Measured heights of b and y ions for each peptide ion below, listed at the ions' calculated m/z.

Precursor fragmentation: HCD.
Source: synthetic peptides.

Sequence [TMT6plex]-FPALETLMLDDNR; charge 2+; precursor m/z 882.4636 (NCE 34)
```text
377.2386 <100> (b1),
289.1619 <94> (y2),
1387.6886 <77> (y12),
404.1888 <37> (y3),
1475.7654 <17> (b11),
787.4551 <15> (b5),
977.4720 <14> (y8),
1001.5869 <12> (b7),
658.4125 <11> (b4),
545.3285 <10> (b3),
1132.6274 <10> (b8),
1360.7384 <10> (b10),
175.1190 <9> (y1),
888.5028 <9> (b6),
1106.5146 <8> (y9),
1219.5988 <8> (y10),
1290.6359 <8> (y11),
632.2998 <5> (y5),
763.3403 <5> (y6),
519.2158 <4> (y4),
876.4244 <4> (y7),
1245.7114 <4> (b9),
694.3480 <3> (y12++),
1589.8082 <3> (b12)
```

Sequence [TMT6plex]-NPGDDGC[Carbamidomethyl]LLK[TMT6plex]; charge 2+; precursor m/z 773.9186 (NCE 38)
```text
344.2131 <100> (b1),
376.2757 <53> (y1),
489.3598 <24> (y2),
819.4960 <23> (y5),
1203.6241 <17> (y9),
613.3143 <16> (b4),
728.3412 <16> (b5),
602.4438 <11> (y3),
934.5229 <9> (y6),
945.3934 <7> (b7),
602.3157 <5> (y9++),
441.2659 <4> (b2),
498.2874 <4> (b3),
762.4745 <4> (y4),
1058.4774 <4> (b8),
1106.5713 <3> (y8),
1171.5615 <3> (b9),
785.3627 <2> (b6)
```

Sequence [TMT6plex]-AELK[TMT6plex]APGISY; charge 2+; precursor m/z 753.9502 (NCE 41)
```text
430.2499 <100> (b2),
563.3552 <68> (b7++),
486.3181 <55> (b5++),
543.3340 <50> (b3),
301.2073 <35> (b1),
536.2715 <15> (y5),
900.5919 <15> (b4),
269.1132 <11> (y2),
182.0812 <10> (y1),
534.8445 <9> (b6++),
619.8973 <8> (b8++),
971.6290 <8> (b5),
663.4133 <5> (b9++),
964.5665 <4> (y7),
607.3086 <3> (y6),
1125.7032 <3> (b7),
1077.6505 <2> (y8),
1206.6931 <1> (y9)
```

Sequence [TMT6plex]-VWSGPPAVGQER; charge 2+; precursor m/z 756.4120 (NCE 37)
```text
756.3999 <100> (y7),
329.2386 <40> (b1),
1183.5854 <34> (y11),
659.3714 <22> (b4),
997.5061 <21> (y10),
175.1190 <17> (y1),
910.4741 <15> (y9),
515.3179 <14> (b2),
853.4526 <13> (y8),
602.3500 <11> (b3),
924.5141 <11> (b7),
1023.5825 <5> (b8),
489.2416 <5> (y4),
1337.7051 <4> (b11),
588.3100 <3> (y5),
304.1616 <2> (y2),
1080.6040 <2> (b9),
1208.6625 <2> (b10),
432.2201 <1> (y3)
```

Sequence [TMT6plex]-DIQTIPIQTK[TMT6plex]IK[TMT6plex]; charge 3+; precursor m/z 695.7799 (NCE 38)
```text
687.3875 <100> (b4),
345.1971 <83> (b1),
643.4340 <81> (y7++),
800.4716 <59> (b5),
586.3398 <58> (b3),
376.2757 <55> (y1),
458.2812 <41> (b2),
1285.8608 <37> (y7),
489.3598 <31> (y2),
474.3363 <19> (y4++),
538.3656 <18> (y5++),
947.6653 <17> (y4),
1075.7240 <14> (y5),
699.9761 <9> (y8++),
423.8125 <7> (y3++),
750.4999 <7> (y9++),
846.6177 <7> (y3),
814.5292 <6> (y10++),
1188.8080 <6> (y6),
798.9899 <4> (b10++),
1010.6083 <4> (b7),
1138.6670 <3> (b8)
```

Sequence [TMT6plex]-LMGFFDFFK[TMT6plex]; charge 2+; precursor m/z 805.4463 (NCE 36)
```text
940.4800 <100> (b6),
670.4125 <94> (y3),
343.2543 <88> (b1),
376.2757 <59> (y1),
474.2948 <45> (b2),
678.3846 <39> (b4),
1267.6383 <39> (y8),
523.3442 <38> (y2),
531.3162 <36> (b3),
1136.5978 <34> (y7),
785.4395 <30> (y4),
932.5079 <28> (y5),
1087.5485 <24> (b7),
825.4531 <17> (b5),
1234.6168 <13> (b8),
1079.5763 <12> (y6)
```

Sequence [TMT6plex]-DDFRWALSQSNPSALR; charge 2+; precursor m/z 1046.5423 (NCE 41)
```text
175.1190 <100> (y1),
816.9339 <87> (y14++),
460.2241 <83> (b2),
543.3250 <41> (y5),
775.3835 <37> (b11++),
345.1971 <33> (b1),
959.4905 <28> (y9),
874.4474 <25> (y15++),
1143.6117 <24> (y11),
718.3620 <21> (b10++),
1329.6909 <20> (y12),
1072.5746 <17> (y10),
744.3999 <16> (y7),
657.3679 <15> (y6),
288.2030 <14> (y2),
607.2925 <13> (b3),
867.4258 <13> (b13++),
763.3936 <12> (b4),
359.2401 <10> (y3),
674.8460 <10> (b9++),
872.4584 <10> (y8),
823.9099 <9> (b12++),
743.3997 <5> (y13++),
1549.7596 <5> (b11),
446.2722 <4> (y4),
1020.5101 <4> (b6),
610.8167 <3> (b8++),
949.4730 <3> (b5),
1133.5941 <3> (b7)
```

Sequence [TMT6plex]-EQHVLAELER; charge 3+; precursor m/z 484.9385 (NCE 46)
```text
487.2714 <100> (b2),
359.2128 <70> (b1),
175.1190 <33> (y1),
624.3303 <19> (b3),
617.3253 <14> (y5),
730.4094 <14> (y6),
312.6688 <12> (b3++),
417.2456 <10> (y3),
304.1616 <5> (y2),
546.2882 <4> (y4),
829.4778 <3> (y7),
362.2030 <2> (b4++)
```

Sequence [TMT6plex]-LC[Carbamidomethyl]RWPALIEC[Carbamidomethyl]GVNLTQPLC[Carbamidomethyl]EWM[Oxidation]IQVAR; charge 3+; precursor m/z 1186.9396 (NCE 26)
```text
1071.0635 <100> (b16++),
1418.6919 <59> (y11),
1007.0342 <42> (b15++),
956.5104 <41> (b14++),
709.8496 <26> (y11++),
899.9683 <24> (b13++),
842.9469 <15> (b12++),
1546.7505 <13> (y12),
1320.6686 <11> (b20++),
1647.7982 <11> (y13),
1048.5244 <10> (y8),
764.9019 <9> (b10++),
473.2831 <7> (y4),
919.4818 <7> (y7),
1256.1472 <7> (b19++),
175.1190 <6> (y1),
586.3671 <6> (y5),
1119.5898 <6> (b17++),
684.8866 <5> (b9++),
733.4025 <5> (y6),
793.4127 <5> (b11++),
246.1561 <4> (y2),
773.8789 <4> (y12++)
```

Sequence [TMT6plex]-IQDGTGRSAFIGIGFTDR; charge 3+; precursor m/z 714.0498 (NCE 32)
```text
777.9048 <100> (y15++),
586.3398 <67> (b3),
175.1190 <64> (y1),
983.5152 <37> (b17++),
765.3890 <24> (y7),
716.8909 <23> (b12++),
479.2694 <21> (b7++),
343.2543 <17> (b1),
801.9437 <14> (b14++),
595.2834 <12> (y5),
899.4476 <12> (y17++),
773.4330 <11> (b13++),
688.3802 <10> (b11++),
631.8382 <8> (b10++),
875.4779 <7> (b15++),
878.4730 <7> (y8),
522.7854 <6> (b8++),
1183.6106 <6> (y11),
471.3128 <5> (b2),
835.4183 <5> (y16++),
698.8702 <4> (y13++),
744.4089 <4> (b5),
290.1459 <3> (y2),
558.3040 <3> (b9++),
801.4304 <3> (b6),
926.0018 <3> (b16++),
538.2620 <2> (y4),
1096.5786 <2> (y10),
391.1936 <1> (y3)
```